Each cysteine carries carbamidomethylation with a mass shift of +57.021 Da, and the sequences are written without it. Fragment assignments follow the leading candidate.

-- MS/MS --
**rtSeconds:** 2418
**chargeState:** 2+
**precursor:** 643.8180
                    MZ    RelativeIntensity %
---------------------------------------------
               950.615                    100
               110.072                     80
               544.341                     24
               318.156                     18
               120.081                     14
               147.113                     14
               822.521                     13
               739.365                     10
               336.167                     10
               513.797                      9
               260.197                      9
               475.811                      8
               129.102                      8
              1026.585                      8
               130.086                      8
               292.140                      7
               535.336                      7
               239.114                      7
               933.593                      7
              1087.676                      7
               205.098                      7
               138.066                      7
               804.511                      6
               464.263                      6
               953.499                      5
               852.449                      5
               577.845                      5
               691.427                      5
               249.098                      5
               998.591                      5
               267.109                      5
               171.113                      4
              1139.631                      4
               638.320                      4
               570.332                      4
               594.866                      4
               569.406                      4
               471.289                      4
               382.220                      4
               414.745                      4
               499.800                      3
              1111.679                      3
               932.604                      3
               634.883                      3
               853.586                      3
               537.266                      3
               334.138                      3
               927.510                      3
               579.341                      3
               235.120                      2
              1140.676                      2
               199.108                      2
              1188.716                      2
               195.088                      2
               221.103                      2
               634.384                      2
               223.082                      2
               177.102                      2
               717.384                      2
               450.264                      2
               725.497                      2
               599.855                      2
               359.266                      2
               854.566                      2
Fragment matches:
* 147.113 = y(1) +K
* 537.266 = y(5)
* 638.320 = y(6) +T
* 739.365 = y(7) +T
* 852.449 = y(8) +L
* 953.499 = y(9) +T
* 205.098 = b(2) +FG
* 334.138 = b(3) +E
* 129.102 = y(1)-H2O
* 130.086 = y(1)-NH3
* 177.102 = a(2)
* 120.081 = immonium F
Best hit: FGETLTTGTTMK (confidence 0.90)
Mods: none; Elemental formula: C55H91N13O20S; Theoretical neutral mass: 1285.6224 Da; Mass error: -0.7 ppm; Cleavages seen: 7 of 11; Order not fixed by the main ion series: F1-G2, G8-M11

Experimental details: The digestion used trypsin. Acquisition: HCD on Q Exactive.